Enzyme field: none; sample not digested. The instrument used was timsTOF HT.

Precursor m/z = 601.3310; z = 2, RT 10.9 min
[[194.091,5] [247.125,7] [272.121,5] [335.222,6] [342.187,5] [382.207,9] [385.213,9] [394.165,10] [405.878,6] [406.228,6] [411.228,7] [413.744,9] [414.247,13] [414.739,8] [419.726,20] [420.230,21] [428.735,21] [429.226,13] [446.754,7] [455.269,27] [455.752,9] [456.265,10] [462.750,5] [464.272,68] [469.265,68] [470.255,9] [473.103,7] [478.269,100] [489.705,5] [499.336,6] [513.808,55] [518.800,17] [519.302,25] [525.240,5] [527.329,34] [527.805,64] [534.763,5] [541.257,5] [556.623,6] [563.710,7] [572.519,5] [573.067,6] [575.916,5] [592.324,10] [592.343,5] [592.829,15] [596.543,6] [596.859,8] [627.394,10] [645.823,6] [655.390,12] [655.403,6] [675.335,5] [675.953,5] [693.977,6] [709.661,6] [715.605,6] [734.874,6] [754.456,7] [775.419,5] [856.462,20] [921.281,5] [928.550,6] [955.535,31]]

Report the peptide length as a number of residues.
Residues: 11.

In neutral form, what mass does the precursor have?
Applying (m/z − 1.00728) × 2 yields 1200.647 Da.

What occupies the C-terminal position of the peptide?
E, that is, glutamate.

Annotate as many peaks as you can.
{"247.125": "y2 +VE", "675.335": "y7", "414.247": "b3 +(ac)-SRK", "527.329": "b4 +I", "655.390": "b5 +Q", "385.213": "b7++ +GG", "856.462": "b8 +S", "428.735": "b8++", "955.535": "b9 +V", "478.269": "b9++", "527.805": "b10++ +V", "419.726": "b8-H2O++", "420.230": "b8-NH3++", "469.265": "b9-H2O++", "518.800": "b10-H2O++", "499.336": "a4", "627.394": "a5", "592.324": "precursor-H2O++", "592.829": "precursor-NH3++"}

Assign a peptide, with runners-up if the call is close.
1. (ac)-SRKIQGGSVVE: 0.99

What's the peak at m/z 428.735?
The ion b8++ accounts for m/z 428.735: the first 8 residues (SRKIQGGS), charge 2+.

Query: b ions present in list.
b3, b4, b5, b7, b8, b9 and b10.

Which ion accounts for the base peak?
The ion observed at m/z 478.269 is b9++. It represents the first 9 residues (SRKIQGGSV), charge 2+.